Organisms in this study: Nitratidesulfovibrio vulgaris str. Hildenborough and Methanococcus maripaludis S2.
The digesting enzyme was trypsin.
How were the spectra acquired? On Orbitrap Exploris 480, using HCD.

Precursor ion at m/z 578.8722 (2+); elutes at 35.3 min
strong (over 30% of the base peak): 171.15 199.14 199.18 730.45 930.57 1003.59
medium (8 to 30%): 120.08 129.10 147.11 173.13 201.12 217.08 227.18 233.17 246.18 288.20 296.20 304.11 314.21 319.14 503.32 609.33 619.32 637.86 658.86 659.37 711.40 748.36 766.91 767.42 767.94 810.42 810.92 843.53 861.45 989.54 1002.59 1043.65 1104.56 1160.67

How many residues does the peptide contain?
Number of residues: 11.

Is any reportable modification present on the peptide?
Nope.

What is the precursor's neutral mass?
1155.730 Da, the result of (m/z minus 1.00728) times 2.

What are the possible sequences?
ILSINISGIVK
Probability: 0.99

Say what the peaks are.
  129.10 y1-H2O
  147.11 y1
  199.18 a2
  227.18 b2
  246.18 y2
  296.20 b3-H2O
  314.21 b3
  503.32 y5
  730.45 y7
  843.53 y8
  930.57 y9
  1043.65 y10

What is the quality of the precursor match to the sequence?
From the calculated m/z, 578.8686, an error of +6.2 ppm follows.

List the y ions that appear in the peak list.
y1, y2, y5, y7, y8, y9 and y10.

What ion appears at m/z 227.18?
Assignment for m/z 227.18: b2, i.e. the first 2 residues (IL), charge 1+.

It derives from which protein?
Ferredoxin (ehbL, Q6LWT3, Methanococcus maripaludis), residues 151 to 161.